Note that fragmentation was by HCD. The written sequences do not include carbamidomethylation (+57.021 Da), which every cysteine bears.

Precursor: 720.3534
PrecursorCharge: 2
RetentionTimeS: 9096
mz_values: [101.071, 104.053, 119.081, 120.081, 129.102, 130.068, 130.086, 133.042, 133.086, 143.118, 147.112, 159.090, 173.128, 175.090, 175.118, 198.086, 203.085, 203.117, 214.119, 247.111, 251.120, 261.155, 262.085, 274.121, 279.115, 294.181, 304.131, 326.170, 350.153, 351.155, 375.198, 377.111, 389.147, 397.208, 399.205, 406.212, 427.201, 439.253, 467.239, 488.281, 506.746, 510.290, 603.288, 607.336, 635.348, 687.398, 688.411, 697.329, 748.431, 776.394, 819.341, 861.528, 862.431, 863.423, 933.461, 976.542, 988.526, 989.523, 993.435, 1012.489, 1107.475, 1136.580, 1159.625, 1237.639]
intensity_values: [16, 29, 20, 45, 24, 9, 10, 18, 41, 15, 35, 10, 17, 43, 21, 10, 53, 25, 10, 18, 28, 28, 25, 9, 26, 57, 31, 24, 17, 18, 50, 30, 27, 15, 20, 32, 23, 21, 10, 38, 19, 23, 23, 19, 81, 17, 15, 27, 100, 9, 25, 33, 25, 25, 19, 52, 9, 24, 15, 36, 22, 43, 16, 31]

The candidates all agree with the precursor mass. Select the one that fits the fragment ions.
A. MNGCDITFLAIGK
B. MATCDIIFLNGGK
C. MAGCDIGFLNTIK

Candidate B.

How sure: firm, 99%
Matched peaks:
M immonium	104.053
F immonium	120.081
y1-H2O	129.102
y1-NH3	130.086
C(cam) immonium	133.042
y1	147.112
a2	175.090
b2	203.085
y3	261.155
int(TC)	262.085
b3	304.131
y4	375.198
int(TCD)	377.111
int(CDI)	389.147
y5	488.281
y6	635.348
y7	748.431
y8	861.528
y9	976.542
y10	1136.580
y11	1237.639